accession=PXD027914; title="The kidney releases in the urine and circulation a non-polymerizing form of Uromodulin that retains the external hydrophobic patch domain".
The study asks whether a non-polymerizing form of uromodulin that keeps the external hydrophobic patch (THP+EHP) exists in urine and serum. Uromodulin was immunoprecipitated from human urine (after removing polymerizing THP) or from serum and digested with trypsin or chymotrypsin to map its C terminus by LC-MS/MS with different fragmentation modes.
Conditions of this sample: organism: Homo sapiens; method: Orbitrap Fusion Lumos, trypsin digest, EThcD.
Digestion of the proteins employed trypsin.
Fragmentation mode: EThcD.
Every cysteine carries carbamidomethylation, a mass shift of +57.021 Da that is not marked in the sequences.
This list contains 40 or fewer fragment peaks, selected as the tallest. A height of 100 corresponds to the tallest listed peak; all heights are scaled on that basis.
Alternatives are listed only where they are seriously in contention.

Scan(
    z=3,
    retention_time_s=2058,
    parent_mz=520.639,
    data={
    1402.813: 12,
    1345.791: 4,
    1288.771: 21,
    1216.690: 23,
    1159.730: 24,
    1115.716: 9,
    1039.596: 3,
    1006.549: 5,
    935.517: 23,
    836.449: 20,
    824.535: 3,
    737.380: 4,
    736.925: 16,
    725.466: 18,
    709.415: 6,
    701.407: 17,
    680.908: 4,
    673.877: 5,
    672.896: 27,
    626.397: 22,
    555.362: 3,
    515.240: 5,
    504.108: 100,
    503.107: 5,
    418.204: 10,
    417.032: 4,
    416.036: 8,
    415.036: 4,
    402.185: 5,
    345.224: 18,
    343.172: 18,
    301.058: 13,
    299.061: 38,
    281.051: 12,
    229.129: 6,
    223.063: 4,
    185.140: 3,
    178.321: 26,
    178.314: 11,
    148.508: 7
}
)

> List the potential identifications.
AAGKLPAVVVVHENR 99%

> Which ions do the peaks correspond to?
345.22 = c4+ | 402.19 = z3+ | 418.20 = y3+ | 555.36 = c6+ | 626.40 = c7+ | 672.90 = z12++ | 680.91 = y12++ | 701.41 = z13++ | 709.42 = y13++ | 725.47 = c8+ | 736.93 = z14++ | 737.38 = z6+ | 824.54 = c9+ | 836.45 = z7+ | 935.52 = z8+ | 1006.55 = z9+ | 1159.73 = c12+ | 1216.69 = z11+ | 1288.77 = c13+ | 1345.79 = z12+H+ | 1402.81 = c14+

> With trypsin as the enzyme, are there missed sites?
The sequence shows 1: after K4.

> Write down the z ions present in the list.
z3, z6, z7, z8, z9, z11, z12, z13 and z14.

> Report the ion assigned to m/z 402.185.
At m/z 402.185: z3+, corresponding to the last 3 residues (ENR), charge 1+.

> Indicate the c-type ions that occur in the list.
c4, c6, c7, c8, c9, c12, c13 and c14.